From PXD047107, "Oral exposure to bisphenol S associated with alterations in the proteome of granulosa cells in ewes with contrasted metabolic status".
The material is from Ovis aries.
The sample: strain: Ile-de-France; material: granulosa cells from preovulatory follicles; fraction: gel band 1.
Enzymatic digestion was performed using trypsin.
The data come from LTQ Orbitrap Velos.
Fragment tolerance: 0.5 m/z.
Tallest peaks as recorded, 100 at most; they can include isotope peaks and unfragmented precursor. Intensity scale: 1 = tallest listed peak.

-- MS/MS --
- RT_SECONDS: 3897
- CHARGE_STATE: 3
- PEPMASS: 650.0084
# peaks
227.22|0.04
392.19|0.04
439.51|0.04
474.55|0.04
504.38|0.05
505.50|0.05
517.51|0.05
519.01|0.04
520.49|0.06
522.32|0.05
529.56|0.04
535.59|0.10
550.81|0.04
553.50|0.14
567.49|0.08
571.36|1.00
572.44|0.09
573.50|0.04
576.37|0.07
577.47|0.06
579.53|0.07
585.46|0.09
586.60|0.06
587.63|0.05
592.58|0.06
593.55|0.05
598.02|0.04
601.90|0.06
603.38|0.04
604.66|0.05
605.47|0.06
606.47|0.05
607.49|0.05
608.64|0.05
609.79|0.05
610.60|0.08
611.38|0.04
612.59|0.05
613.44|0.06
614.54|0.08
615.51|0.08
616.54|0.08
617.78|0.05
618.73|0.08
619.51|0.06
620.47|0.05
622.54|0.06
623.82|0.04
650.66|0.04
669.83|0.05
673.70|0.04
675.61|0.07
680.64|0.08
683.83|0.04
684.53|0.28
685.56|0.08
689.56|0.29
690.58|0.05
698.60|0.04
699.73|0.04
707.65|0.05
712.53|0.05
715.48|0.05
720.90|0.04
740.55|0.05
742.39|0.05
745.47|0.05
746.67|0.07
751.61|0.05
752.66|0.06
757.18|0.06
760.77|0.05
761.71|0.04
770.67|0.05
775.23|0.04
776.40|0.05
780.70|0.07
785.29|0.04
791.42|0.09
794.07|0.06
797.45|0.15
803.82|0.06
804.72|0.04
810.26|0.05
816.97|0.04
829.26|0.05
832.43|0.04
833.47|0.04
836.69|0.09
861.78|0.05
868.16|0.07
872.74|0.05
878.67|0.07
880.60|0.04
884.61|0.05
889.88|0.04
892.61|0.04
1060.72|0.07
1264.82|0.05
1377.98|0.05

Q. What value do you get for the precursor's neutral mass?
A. 1947.003 Da, the result of (m/z minus 1.00728) times 3.

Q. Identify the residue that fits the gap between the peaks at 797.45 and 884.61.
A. The distance between the peaks is 87.16, which fits the residue mass of serine (S), 87.03.

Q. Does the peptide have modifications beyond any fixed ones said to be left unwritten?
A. Negative.

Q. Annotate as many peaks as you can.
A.
y5+: 571.36
y6+ +L: 684.53
y7+ +L: 797.45
y8+ +S: 884.61
y9++ +W: 535.59
y14++: 836.69
b3+ +YLD: 392.19
b4+ +K: 520.49
b10+: 1264.82
b11++ +L: 689.56
y5-H2O+: 553.50
b11-H2O++: 680.64
y5+ isotope: 572.44
y6+ isotope: 685.56

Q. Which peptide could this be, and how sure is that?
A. YLDKTEQWSLLPPETK (99%)

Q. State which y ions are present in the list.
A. y5, y6, y7, y8, y9 and y14.

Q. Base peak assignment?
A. The signal at m/z 571.36 corresponds to y5+, namely the last 5 residues (PPETK), charge 1+.

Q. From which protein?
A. C4a anaphylatoxin (JEQ12_010479, A0A835ZMV3), residues 1244 to 1259 (shared; other genes: 5).